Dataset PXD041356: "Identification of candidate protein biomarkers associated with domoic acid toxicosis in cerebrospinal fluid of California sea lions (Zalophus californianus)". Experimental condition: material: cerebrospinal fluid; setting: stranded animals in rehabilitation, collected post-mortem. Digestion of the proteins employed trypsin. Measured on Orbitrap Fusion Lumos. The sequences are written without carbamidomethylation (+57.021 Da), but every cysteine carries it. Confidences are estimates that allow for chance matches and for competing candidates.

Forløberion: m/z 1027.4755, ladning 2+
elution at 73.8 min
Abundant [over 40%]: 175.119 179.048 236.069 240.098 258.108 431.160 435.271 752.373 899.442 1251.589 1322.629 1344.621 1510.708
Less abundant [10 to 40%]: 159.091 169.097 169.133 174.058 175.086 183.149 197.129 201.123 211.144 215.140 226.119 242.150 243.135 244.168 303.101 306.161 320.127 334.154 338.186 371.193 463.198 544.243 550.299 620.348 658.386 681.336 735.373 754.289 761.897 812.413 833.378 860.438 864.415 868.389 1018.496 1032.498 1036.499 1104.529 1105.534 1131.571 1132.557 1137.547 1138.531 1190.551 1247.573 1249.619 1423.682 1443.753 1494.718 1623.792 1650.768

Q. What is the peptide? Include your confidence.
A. (ac)-MEQLSTANTHFAMDLFR - highly likely, 90%

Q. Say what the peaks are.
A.
mz,ion
174.06,b1
175.12,y1
201.12,internal-LS
240.10,internal-EQ-H2O
242.15,internal-QL
258.11,internal-EQ
303.10,b2
371.19,internal-EQL
431.16,b3
435.27,y3
544.24,b4
550.30,y4
681.34,y5
752.37,y6
899.44,y7
1018.50,y8-H2O
1036.50,y8
1137.55,y9
1251.59,y10
1322.63,y11
1423.68,y12
1510.71,y13
1623.79,y14

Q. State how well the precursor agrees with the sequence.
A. A theoretical m/z of 1027.4771 puts the error at -1.6 ppm.

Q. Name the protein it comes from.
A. Leukocyte elastase inhibitor (SERPINB1, A0A6J2DRB2), residues 1 to 17.

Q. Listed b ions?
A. b1, b2, b3 and b4.

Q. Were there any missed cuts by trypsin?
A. Zero missed sites.